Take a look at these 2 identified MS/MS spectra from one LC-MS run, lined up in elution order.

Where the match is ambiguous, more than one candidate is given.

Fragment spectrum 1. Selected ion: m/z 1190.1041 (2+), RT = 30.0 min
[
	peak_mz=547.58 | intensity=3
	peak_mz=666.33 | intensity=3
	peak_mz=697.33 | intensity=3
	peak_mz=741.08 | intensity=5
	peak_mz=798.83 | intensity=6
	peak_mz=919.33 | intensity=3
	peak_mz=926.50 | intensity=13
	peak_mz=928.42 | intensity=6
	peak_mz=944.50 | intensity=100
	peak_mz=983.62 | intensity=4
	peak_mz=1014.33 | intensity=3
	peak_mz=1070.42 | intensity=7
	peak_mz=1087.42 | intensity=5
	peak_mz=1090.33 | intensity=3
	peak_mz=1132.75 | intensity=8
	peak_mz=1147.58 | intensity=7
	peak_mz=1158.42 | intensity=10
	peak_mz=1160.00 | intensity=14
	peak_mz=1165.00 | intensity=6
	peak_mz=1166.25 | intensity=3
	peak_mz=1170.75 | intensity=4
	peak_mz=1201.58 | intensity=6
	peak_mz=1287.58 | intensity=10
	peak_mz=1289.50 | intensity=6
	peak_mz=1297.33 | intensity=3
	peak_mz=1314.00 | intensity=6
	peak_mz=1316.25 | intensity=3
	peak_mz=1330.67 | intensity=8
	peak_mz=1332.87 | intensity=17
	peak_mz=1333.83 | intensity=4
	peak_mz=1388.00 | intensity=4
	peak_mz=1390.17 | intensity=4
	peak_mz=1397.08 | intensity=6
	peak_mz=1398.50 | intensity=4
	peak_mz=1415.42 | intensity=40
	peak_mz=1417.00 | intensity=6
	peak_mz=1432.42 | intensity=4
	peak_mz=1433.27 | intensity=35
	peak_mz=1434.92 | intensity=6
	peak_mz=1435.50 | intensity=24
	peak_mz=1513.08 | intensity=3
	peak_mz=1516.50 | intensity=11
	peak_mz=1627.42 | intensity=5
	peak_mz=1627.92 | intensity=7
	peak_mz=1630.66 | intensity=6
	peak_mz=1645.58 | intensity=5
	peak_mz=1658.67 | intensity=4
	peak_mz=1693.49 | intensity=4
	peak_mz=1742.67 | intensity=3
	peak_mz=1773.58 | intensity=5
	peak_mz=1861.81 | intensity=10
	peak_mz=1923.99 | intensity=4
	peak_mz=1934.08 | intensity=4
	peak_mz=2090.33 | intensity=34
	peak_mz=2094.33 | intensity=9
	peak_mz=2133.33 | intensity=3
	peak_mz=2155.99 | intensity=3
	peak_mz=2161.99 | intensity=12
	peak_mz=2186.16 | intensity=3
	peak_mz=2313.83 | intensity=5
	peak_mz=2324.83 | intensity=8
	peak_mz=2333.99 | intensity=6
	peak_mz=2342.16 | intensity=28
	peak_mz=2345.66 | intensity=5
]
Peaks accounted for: y10 = 944.50, y12 = 1158.42, y13 = 1287.58, y14 = 1415.42, y15 = 1516.50, y16 = 1645.58, y18 = 1861.81, y21 = 2161.99, b10 = 1090.33, b13 = 1433.27, b16 = 1658.67, y10-H2O = 926.50, y14-NH3 = 1398.50, y16-H2O = 1627.92, b11-H2O = 1201.58, b21-H2O = 2155.99, a16 = 1630.66
Hits: {"NTATQSEETKELTPGAATTLEGK with an M+2 precursor": 0.99}
PTMs: none; Formula: C98H165N27O41; Matched intensity: 47%

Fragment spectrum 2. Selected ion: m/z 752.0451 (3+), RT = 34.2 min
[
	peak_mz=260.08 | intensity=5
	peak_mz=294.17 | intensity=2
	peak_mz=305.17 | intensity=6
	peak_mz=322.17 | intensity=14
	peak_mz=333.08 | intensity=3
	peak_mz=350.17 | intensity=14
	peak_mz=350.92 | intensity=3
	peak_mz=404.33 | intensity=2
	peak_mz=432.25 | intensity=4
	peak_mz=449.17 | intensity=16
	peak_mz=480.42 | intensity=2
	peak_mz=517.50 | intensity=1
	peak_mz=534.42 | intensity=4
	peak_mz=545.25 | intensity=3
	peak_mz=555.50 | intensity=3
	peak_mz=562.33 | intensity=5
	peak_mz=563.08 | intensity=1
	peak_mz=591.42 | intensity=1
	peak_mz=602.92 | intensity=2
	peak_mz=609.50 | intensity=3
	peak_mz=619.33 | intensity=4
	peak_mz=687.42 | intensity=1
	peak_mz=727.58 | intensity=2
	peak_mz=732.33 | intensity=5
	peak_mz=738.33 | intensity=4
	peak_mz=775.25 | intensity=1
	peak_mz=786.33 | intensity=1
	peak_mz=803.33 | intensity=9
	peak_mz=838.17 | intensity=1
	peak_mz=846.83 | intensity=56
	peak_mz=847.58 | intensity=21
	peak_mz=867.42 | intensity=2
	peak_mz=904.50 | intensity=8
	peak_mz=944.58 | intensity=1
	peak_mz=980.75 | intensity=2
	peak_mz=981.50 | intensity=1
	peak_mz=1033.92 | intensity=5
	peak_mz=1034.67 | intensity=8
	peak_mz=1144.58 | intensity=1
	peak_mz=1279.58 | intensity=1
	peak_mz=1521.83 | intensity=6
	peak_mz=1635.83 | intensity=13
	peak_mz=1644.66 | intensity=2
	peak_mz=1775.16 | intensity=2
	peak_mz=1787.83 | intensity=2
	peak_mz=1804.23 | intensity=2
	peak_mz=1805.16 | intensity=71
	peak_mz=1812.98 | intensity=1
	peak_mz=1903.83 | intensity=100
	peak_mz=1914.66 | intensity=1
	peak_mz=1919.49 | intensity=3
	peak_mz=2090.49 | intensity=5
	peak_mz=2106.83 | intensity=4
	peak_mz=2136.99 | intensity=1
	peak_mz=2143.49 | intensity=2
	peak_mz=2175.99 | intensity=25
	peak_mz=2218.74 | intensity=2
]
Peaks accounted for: y2 = 294.17, y5 = 609.50, y5++ = 305.17, y6 = 738.33, y7 = 867.42, y9++ = 555.50, y11 = 1279.58, y14 = 1521.83, y16++ = 846.83, y17 = 1805.16, y18 = 1903.83, y19++ = 1033.92, b2 = 350.17, b3 = 449.17, b4 = 562.33, b5 = 619.33, b6 = 732.33, b7 = 803.33, b11 = 1144.58, b15 = 1644.66, b18++ = 980.75, b19 = 2106.83, b2-NH3 = 333.08, a2 = 322.17, a4 = 534.42
Hits: {"WYVIGLAGNAVNKEEEGEFK with an M+1 precursor": 0.85, "WYVIGLAGN[Deamidated]AVNKEEEGEFK": 0.10, "WYVIGLAGNAVN[Deamidated]KEEEGEFK": 0.05}
PTMs: none; Formula: C103H153N25O32; Matched intensity: 72%

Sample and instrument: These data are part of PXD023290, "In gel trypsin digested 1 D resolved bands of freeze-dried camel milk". Sample organism: Camelus dromedarius. Sample conditions: material: milk powder; treatment: freeze drying; extract: soluble protein fraction, in-gel trypsin digest. Peptides were produced with trypsin as the protease. The instrument used was LTQ Orbitrap XL. Fragment m/z values are accurate only to about 0.5.